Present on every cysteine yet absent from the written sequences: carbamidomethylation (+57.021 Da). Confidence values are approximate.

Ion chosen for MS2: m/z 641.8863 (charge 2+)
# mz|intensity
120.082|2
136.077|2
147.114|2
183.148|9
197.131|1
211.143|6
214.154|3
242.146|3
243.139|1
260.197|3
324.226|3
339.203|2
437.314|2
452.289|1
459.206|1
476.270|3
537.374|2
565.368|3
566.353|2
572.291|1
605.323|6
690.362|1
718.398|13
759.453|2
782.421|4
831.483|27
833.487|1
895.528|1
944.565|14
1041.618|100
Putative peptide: AGIPLLLESEIK - secure, 99%
Calculated mass: 1281.7544 Da
Intensity explained: 90%
Backbone bonds with an ion: 7 of 11
Observed mass: 1281.758 Da
Peak labels:
147.114 y1
260.197 y2
476.270 y4
718.398 y6
831.483 y7
944.565 y8
1041.618 y9
242.146 b3
339.203 b4
452.289 b5
565.368 b6
214.154 a3
537.374 a6
183.148 internal-IP-CO
211.143 internal-IP
324.226 internal-IPL
437.314 internal-IPLL
459.206 internal-LESE
566.353 internal-PLLLE

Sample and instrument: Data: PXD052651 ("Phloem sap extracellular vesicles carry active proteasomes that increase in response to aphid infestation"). Source species: Cucumis melo var. momordica. The study characterises the proteome of extracellular vesicles isolated from melon phloem sap and asks how it changes in response to aphid infestation. Vesicle samples from aphid-infested and non-infested plants were analysed; each run holds two pooled samples, with two runs per condition. Sample conditions: material: phloem sap extracellular vesicles. Protease: trypsin. Run on TripleTOF 5600.